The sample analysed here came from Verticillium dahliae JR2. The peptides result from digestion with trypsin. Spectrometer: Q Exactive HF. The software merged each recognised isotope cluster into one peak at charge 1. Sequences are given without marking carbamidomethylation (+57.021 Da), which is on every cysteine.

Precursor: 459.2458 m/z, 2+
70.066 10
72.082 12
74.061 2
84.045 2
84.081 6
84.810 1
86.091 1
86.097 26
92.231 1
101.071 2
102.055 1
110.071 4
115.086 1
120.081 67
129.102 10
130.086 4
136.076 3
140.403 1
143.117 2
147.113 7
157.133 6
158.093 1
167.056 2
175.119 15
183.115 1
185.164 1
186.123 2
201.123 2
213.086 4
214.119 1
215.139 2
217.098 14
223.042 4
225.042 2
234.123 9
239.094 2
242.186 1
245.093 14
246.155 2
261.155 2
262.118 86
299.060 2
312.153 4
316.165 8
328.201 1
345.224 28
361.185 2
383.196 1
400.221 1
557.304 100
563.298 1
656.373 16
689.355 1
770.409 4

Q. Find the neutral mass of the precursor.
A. The expression (m/z − 1.00728) × 2 evaluates to 916.477 Da.

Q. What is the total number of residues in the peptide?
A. 8 residues long.

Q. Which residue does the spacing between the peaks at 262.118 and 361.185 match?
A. The separation is 99.067, consistent with valine (V) at residue mass 99.068.

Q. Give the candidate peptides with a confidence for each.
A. FNVPDVAR (confident)

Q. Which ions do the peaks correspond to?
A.
70.066,immonium P
72.082,immonium V
120.081,immonium F
158.093,y(1)-NH3
175.119,y(1)
186.123,int. NV-CO
213.086,int. PD
214.119,int. NV
234.123,a(2)
245.093,b(2)-NH3
246.155,y(2)
262.118,b(2)
312.153,int. VPD
328.201,y(3)-NH3
345.224,y(3)
361.185,b(3)
557.304,y(5)
656.373,y(6)
770.409,y(7)

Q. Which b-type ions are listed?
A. b2 and b3.

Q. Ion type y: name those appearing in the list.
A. y1, y2, y3, y5, y6 and y7.